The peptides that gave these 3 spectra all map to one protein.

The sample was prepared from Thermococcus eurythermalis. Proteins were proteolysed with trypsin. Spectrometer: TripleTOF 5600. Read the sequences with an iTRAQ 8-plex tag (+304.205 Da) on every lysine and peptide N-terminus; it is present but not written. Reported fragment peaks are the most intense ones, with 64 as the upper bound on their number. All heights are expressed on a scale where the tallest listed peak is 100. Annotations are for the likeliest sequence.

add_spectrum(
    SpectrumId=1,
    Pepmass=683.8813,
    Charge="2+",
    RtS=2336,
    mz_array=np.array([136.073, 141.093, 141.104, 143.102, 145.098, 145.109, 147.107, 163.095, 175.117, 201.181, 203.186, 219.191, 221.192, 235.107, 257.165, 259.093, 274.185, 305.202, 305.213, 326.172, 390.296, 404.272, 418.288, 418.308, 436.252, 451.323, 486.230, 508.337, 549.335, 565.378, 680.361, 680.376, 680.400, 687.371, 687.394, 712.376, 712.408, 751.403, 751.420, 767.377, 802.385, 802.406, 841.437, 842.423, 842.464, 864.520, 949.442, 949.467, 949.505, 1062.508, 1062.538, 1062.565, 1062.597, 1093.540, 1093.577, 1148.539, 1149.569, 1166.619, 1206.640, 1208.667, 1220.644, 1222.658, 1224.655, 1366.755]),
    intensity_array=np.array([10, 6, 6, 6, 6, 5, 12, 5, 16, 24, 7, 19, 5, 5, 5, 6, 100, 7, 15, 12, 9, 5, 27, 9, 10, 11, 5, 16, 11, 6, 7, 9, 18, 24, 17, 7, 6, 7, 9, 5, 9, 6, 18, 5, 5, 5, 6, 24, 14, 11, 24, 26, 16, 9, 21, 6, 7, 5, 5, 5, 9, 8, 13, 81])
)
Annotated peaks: 274.185 (y2) | 1366.755 (prec) | 418.288 (b1) | 949.467 (y8) | 687.371 (y6) | 1093.577 (b7) | 680.400 (b3) | 175.117 (y1) | 305.213 (intact tag) | 751.420 (b4) | 390.296 (a1) | 802.406 (y7) | 486.230 (y4-NH3) | 864.520 (b5) | 257.165 (y2-NH3)
Call: IFDALNDVR (confidence 0.99)

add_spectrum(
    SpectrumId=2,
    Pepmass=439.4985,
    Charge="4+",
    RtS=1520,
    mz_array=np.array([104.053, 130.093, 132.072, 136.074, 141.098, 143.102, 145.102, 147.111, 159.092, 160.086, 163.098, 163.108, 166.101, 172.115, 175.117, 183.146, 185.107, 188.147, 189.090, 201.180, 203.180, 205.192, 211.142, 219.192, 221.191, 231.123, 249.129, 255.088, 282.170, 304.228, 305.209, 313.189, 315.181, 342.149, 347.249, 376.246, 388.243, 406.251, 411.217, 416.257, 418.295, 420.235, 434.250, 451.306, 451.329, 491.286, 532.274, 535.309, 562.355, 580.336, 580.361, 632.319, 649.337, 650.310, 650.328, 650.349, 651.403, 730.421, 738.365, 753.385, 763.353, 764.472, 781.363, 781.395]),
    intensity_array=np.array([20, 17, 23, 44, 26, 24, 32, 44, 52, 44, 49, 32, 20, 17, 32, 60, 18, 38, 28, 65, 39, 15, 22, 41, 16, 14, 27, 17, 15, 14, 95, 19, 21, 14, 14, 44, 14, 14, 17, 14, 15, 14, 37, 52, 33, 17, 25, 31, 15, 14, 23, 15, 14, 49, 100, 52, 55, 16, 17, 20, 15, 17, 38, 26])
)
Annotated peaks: 650.328 (b3) | 651.403 (y3) | 781.363 (b4) | 535.309 (b2) | 580.361 (y2) | 104.053 (immonium M) | 764.472 (y4) | 562.355 (y2-H2O) | 632.319 (b3-H2O) | 282.170 (y2-NH3^2+) | 763.353 (b4-H2O)
Call: TEDMLPIAEK (confidence 0.99)

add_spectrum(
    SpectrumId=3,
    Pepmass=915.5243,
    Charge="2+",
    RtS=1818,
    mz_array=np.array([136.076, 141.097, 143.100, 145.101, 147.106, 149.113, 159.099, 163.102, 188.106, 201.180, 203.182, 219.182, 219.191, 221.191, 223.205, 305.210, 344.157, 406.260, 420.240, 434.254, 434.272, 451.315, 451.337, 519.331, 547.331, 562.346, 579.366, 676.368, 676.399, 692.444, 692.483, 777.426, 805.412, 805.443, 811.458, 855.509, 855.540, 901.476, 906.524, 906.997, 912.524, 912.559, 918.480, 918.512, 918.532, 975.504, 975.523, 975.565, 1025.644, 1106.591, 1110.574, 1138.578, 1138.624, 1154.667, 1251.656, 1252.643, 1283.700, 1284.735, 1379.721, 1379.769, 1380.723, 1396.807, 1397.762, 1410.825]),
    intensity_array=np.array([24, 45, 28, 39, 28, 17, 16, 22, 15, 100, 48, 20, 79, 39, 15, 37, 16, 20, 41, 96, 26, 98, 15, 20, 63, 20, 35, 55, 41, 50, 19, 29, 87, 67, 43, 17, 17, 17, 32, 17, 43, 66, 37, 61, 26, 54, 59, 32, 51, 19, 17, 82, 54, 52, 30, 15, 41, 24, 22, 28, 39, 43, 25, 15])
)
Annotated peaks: 451.315 (y1) | 434.254 (b1) | 805.412 (b4) | 1138.578 (b7) | 912.559 (y5) | 547.331 (b2) | 918.512 (b5) | 975.523 (b6) | 676.368 (b3) | 1154.667 (y7) | 1025.644 (y6) | 692.444 (y3) | 1396.807 (y9) | 1283.700 (y8) | 305.210 (intact tag) | 579.366 (y2) | 906.524 (prec-H2O^2+) | 1251.656 (b8) | 777.426 (a4) | 1379.769 (y9-NH3) | 136.076 (immonium Y) | 1379.721 (b9) | 406.260 (a1) | 562.346 (y2-NH3) | 519.331 (a2) | 855.509 (y4) | 906.997 (prec-NH3^2+)
Call: ELEELGYLQK (confidence 0.99)

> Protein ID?
Pyruvate carboxylase (TEU_10030, A0A097QVY0).

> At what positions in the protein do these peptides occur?
TEDMLPIAEK (25-34), IFDALNDVR (115-123), ELEELGYLQK (413-422).

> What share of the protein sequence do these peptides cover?
5% coverage, from 29 of 595 residues.